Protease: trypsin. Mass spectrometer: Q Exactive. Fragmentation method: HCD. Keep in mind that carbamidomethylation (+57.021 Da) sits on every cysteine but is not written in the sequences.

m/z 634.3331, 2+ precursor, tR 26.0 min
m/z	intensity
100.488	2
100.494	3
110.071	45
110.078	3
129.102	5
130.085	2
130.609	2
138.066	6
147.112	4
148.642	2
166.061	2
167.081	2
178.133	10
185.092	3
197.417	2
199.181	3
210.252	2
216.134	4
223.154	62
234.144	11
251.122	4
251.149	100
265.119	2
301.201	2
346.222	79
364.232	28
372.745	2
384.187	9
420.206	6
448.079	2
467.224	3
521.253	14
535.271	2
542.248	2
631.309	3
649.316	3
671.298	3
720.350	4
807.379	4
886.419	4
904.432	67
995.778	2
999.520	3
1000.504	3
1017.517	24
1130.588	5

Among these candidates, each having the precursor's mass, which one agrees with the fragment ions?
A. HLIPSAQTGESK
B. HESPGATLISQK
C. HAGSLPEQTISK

Option A. b and y ions matched to peaks: 11 for A, 2 for B and 3 for C.

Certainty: 99%
Ion assignments: H immonium (110.071); y1-H2O (129.102); y1-NH3 (130.085); y1 (147.112); PS-H2O internal (167.081); PS internal (185.092); y2-H2O (216.134); a2 (223.154); y2 (234.144); b2 (251.149); b3-H2O (346.222); b3 (364.232); PSAQ internal (384.187); y4 (420.206); y5 (521.253); y6 (649.316); y7 (720.350); y8 (807.379); y9-H2O (886.419); y9 (904.432); y10 (1017.517)